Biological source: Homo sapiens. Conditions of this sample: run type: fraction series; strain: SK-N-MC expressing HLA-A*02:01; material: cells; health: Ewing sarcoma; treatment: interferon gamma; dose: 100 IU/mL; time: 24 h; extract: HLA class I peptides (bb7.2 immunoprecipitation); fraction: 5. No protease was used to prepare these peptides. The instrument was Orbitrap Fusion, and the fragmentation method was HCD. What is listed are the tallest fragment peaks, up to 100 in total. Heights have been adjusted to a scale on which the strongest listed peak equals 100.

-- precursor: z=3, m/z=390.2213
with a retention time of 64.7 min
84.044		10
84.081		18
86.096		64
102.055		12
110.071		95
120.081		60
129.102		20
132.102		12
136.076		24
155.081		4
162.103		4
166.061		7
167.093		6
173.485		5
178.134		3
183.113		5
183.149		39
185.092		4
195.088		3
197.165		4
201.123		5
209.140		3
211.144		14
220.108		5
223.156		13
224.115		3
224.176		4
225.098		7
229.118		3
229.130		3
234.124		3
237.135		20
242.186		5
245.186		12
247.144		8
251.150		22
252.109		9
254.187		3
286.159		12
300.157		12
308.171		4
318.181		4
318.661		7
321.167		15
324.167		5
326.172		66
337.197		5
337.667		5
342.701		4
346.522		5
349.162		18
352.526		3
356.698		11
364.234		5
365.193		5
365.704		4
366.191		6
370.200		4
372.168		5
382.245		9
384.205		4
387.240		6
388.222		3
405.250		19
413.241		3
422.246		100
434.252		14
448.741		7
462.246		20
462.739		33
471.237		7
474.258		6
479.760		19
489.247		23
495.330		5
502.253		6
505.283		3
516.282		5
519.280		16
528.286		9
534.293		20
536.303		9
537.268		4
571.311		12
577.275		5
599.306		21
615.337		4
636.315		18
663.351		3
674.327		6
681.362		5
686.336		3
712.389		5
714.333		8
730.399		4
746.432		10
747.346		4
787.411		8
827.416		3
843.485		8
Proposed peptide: PLDPGGHLHLL - 99%
Modified residues: none
Formula: C54H85N15O14
Calculated monoisotopic mass: 1167.6400 Da
Error: +1.7 ppm
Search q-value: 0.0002
Organism: Homo sapiens
Precursor neutral mass: 1167.642 Da
Assignments:
imm. L/I 86.10
imm. H 110.07
y1 132.10
int. PG 155.08
int. GH-CO 167.09
a2 183.15
int. GH 195.09
int. LD-CO 201.12
b2 211.14
int. HL-CO 223.16
int. LD 229.12
y2 245.19
int. HL 251.15
int. GGH 252.11
int. GHL 308.17
b3 326.17
b7++ 337.67
int. PGGH 349.16
y3-H2O 364.23
int. GGHL 365.19
y3 382.25
y8++ 422.25
int. PGGHL 462.25
b9++ 462.74
y9++ 479.76
y4 495.33
b10++ 519.28
y10++ 536.30
b6 537.27
int. PGGHLH 599.31
b7 674.33
y7 746.43
b8 787.41
y8 843.49